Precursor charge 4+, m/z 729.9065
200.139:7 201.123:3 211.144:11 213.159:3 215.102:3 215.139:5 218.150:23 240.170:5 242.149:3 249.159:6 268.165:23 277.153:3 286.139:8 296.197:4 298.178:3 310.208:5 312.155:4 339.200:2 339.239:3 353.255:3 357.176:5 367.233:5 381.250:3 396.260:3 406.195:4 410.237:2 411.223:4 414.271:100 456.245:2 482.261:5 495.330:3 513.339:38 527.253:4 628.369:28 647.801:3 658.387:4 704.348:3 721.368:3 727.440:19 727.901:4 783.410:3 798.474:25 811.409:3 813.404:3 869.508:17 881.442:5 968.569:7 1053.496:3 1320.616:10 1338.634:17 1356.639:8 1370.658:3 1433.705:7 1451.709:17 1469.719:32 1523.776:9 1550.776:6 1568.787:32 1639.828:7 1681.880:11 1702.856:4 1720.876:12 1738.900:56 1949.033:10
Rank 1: VDKHSTGGVGDTTTLVLGPLVAAVDVPVAK - confident
Calculated mass: 2915.5968 Da | Precursor error: +0.0 ppm | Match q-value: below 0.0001 | Protein match: Pyrimidine-nucleoside phosphorylase (pdp, A0A0B6ADV4) | Position in protein: 79-108 | Order not fixed by the main ion series: V1-D2, K3-V9, G10-D11, P19-L20, P27-V28, A29-K30
Fragment annotation: y4+ at 414.271, b18+ at 1738.900, y5+ at 513.339, b16+ at 1568.787, b15+ at 1469.719, y6+ at 628.369, y8+ at 798.474, y2+ at 218.150, int. LGP at 268.165, y7+ at 727.440, b15-H2O+ at 1451.709, y9+ at 869.508, b14-H2O+ at 1338.634, b18-H2O+ at 1720.876, b17+ at 1681.880, int. PL at 211.144, b20+ at 1949.033, int. AVD at 286.139, b14+ at 1356.639, y10+ at 968.569, y2-H2O+ at 200.139, b16-H2O+ at 1550.776, int. AAVD at 357.176, int. VLGP at 367.233, int. TL at 215.139, b9+ at 881.442, int. VDVP at 411.223, int. VPV at 296.197, b11++ at 527.253, int. DVP at 312.155, b2+ at 215.102, int. LV at 213.159, y4-H2O+ at 396.260, int. LGPL at 381.250, y2-NH3+ at 201.123, b11+ at 1053.496, int. VAA at 242.149

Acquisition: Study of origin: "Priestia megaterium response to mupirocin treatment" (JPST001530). Derived from Priestia megaterium NBRC 15308 = ATCC 14581. Sample details: strain: NBRC 15308 (ATCC 14581). Digestion: trypsin. Data were collected on Q Exactive.